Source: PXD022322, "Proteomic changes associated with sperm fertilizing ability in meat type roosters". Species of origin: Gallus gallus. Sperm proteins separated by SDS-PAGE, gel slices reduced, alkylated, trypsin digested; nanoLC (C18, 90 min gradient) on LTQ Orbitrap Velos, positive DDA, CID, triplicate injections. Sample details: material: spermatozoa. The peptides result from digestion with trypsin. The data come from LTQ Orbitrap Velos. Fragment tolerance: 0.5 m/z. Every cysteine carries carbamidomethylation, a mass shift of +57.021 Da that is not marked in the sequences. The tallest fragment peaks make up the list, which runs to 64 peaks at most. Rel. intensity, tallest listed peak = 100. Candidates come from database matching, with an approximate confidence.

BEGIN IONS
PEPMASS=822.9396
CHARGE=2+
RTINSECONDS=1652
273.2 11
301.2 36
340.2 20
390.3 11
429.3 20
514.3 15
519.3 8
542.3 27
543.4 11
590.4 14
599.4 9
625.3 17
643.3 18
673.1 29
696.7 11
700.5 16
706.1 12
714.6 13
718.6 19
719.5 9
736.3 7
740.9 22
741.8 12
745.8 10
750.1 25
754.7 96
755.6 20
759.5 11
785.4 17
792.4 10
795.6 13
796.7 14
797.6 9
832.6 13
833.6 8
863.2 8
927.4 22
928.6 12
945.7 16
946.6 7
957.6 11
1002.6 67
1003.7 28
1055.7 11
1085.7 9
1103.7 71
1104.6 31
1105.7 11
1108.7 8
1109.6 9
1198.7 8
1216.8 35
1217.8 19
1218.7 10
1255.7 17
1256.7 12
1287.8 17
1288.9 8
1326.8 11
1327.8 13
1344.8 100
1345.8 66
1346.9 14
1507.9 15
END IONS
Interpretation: HYGALTGLNKAETAAK
Confidence: very high
Also possible: none in contention
Modifications: none; Precursor error: +0.9 ppm; Bond coverage: 14 of 15; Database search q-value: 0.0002; Taxon: Gallus gallus; Order not fixed by the main ion series: T13-A14
Fragment assignments: {"273.2": "a2", "301.2": "b2", "340.2": "b3-H2O", "390.3": "y4", "429.3": "b4", "514.3": "a5", "519.3": "y5", "542.3": "b5", "543.4": "b5 isotope", "590.4": "y6", "625.3": "b6-H2O", "643.3": "b6", "673.1": "y14^2+", "700.5": "b7 or y7-H2O", "714.6": "b14^2+", "718.6": "y7", "719.5": "y7 isotope", "750.1": "b15^2+", "754.7": "y15^2+", "832.6": "y8", "833.6": "y8 isotope", "927.4": "b9", "945.7": "y9", "946.6": "y9 isotope", "1002.6": "y10", "1003.7": "y10 isotope", "1055.7": "b10", "1085.7": "y11-H2O", "1103.7": "y11", "1104.6": "y11 isotope", "1108.7": "b11-H2O", "1109.6": "b11-NH3", "1198.7": "y12-H2O", "1216.8": "y12", "1217.8": "y12 isotope", "1255.7": "b12", "1256.7": "b12 isotope", "1287.8": "y13", "1288.9": "y13 isotope", "1326.8": "y14-H2O", "1327.8": "y14-NH3", "1344.8": "y14", "1345.8": "y14 isotope", "1507.9": "y15"}